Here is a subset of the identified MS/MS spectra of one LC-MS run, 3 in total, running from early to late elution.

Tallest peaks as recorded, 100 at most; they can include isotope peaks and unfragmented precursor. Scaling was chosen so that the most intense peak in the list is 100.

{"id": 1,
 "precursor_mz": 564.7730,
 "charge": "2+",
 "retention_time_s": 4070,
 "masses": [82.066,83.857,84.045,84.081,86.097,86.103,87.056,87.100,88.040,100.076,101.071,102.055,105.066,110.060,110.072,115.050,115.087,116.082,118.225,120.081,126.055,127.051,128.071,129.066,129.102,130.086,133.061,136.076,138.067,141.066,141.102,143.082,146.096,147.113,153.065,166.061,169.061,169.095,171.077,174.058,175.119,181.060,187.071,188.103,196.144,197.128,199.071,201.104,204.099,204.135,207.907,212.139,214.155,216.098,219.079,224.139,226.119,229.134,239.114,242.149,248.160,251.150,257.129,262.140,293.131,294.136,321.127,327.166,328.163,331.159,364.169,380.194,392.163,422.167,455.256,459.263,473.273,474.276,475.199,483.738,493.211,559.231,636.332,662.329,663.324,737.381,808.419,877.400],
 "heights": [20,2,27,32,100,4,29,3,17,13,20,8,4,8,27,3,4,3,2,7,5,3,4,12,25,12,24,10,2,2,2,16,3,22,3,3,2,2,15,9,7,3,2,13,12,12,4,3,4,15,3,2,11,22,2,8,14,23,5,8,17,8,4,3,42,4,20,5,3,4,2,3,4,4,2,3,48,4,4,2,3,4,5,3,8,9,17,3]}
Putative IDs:
#1 [Acetyl]-MFATYPQTK	90%
Monoisotopic mass: 1127.5321 Da; Precursor mass error: -0.6 ppm; Bond coverage: 7 of 8
Explained peaks:
y1+ 147.113
y2+ 248.160
y4+ 473.273
y5+ 636.332
y6+ 737.381
y7+ 808.419
b1+ 174.058
b2+ 321.127
b3+ 392.163
b4+ 493.211
y1-H2O+ 129.102
y1-NH3+ 130.086
y4-H2O+ 455.256
b4-H2O+ 475.199
a2+ 293.131
a3+ 364.169
int PQT 327.166
immonium Q-NH3 84.045
immonium K-NH3 84.081
immonium Q 101.071
immonium F 120.081
immonium Y 136.076
a2+ isotope 294.136
y4+ isotope 474.276

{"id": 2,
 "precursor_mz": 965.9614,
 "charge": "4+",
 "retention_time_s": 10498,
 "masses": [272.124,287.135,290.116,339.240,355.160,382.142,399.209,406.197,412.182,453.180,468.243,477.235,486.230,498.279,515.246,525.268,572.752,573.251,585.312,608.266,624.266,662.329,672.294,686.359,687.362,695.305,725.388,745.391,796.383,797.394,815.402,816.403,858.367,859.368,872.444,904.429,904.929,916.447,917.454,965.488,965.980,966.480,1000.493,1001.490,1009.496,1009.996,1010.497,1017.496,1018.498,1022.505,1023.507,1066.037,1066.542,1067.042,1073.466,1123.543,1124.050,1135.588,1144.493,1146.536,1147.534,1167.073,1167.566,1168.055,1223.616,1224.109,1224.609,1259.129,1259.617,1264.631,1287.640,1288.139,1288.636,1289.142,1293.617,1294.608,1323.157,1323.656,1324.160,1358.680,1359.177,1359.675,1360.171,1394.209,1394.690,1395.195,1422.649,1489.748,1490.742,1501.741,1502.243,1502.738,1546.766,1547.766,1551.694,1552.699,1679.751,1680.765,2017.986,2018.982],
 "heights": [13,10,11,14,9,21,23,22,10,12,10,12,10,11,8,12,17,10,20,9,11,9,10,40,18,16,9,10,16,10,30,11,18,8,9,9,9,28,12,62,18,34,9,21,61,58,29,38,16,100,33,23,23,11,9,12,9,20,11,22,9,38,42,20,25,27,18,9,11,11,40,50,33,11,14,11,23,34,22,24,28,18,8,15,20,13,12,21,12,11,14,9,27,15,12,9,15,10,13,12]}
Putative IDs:
#1 IEYAM[Oxidation]AYSQAAAGALSDIPLKQEEFETTETSVSHR isolated at M+1	99%
Monoisotopic mass: 3858.8258 Da; Bond coverage: 28 of 34; Taxon: Taeniopygia guttata
Explained peaks:
y3+ 399.209
y4+ 498.279
y5+ 585.312
y6+ 686.359
y7+ 815.402
y8+ 916.447
y9+ 1017.496
y10+ 1146.536
y11+ 1293.617
y12+ 1422.649
y13+ 1551.694
y14+ 1679.751
y15++ 904.429
y17+ 2017.986
y17++ 1009.496
y18++ 1066.037
y19++ 1123.543
y20++ 1167.073
y21++ 1223.616
y22++ 1259.129
y23++ 1287.640
y24++ 1323.157
y25++ 1358.680
y26++ 1394.209
y28++ 1501.741
y28+++ 1001.490
b3+ 406.197
b4+ 477.235
b5+ 624.266
b6+ 695.305
b7+ 858.367
b9+ 1073.466
b10+ 1144.493
y17-H2O++ 1000.493
int SQA 287.135
int AM[Oxidation]A 290.116
int PLK 339.240
int YAM[Oxidation] 382.142
int YAM[Oxidation]A 453.180
int KQEE 515.246
int PLKQEE 725.388
y6+ isotope 687.362
y7+ isotope 816.403
b7+ isotope 859.368
y15++ isotope 904.929
y8+ isotope 917.454
y17++ isotope 1009.996
y17++ 2nd isotope 1010.497
y9+ isotope 1018.498
y18++ isotope 1066.542
y18++ 2nd isotope 1067.042
y19++ isotope 1124.050
y10+ isotope 1147.534
y20++ isotope 1167.566
y21++ isotope 1224.109
y21++ 2nd isotope 1224.609
y23++ isotope 1288.139
y23++ 2nd isotope 1288.636
y23++ 3rd isotope 1289.142
y24++ isotope 1323.656
y24++ 2nd isotope 1324.160
y25++ isotope 1359.177
y25++ 2nd isotope 1359.675
y25++ 3rd isotope 1360.171
y28++ isotope 1502.243
y28++ 2nd isotope 1502.738
y13+ isotope 1552.699
y14+ isotope 1680.765
y17+ isotope 2018.982

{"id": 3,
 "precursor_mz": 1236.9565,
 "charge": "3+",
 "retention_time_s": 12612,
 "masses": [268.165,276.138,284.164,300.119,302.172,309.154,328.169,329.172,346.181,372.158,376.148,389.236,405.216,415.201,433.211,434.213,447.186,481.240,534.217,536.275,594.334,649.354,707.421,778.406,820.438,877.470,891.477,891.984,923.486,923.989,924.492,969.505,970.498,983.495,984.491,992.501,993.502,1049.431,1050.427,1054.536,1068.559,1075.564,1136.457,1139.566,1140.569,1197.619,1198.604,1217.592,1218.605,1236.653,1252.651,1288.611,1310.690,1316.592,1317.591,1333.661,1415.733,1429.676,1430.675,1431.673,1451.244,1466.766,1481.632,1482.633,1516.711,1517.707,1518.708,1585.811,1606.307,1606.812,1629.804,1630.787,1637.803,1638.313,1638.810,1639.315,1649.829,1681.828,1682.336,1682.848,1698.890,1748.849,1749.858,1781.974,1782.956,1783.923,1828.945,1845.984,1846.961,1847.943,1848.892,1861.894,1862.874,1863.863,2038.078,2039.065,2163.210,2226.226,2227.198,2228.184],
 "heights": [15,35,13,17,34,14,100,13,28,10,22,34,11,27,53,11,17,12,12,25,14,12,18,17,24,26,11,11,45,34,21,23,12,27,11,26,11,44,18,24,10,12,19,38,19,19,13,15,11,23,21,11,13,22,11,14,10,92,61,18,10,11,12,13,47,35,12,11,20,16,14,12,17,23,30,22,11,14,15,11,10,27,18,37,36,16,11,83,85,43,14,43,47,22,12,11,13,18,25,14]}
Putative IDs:
#1 MTISPDYAYGSTGHPGIIPPNATLIFDVELM[Oxidation]KLE isolated at M+2	85%
#2 something else	15%
Monoisotopic mass: 3705.8310 Da; Bond coverage: 13 of 33
Explained peaks:
y3+ 389.236
y4+ 536.275
y5+ 649.354
y6+ 778.406
y7+ 877.470
y8+ 992.501
y9+ 1139.566
y10+ 1252.651
y12+ 1466.766
y16+ 1845.984
y16++ 923.486
y20+ 2226.226
y30++ 1637.803
b3+ 346.181
b4+ 433.211
b14+ 1481.632
b18+ 1861.894
y9-CH4SO+ 1075.564
y16-CH4SO+ 1781.974
y16-NH3+ 1828.945
b3-H2O+ 328.169
b4-H2O+ 415.201
a4+ 405.216
int PGI 268.165
int SPD 300.119
int TIS 302.172
int PPN 309.154
int PDY 376.148
int PDYA 447.186
int PPNAT 481.240
b3-H2O+ isotope 329.172
b4+ isotope 434.213
y16++ isotope 923.989
y16++ 2nd isotope 924.492
y8+ isotope 993.502
y9+ isotope 1140.569
b14+ isotope 1482.633
y30++ isotope 1638.313
y30++ 2nd isotope 1638.810
y30++ 3rd isotope 1639.315

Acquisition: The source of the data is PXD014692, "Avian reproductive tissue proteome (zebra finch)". Source species: Taeniopygia guttata. Experimental condition: run type: fraction series; extract: RIPA buffer protein extract, SDS-PAGE in-gel tryptic digest. Digestion enzyme: trypsin. Precursors were fragmented using HCD; instrument: Q Exactive.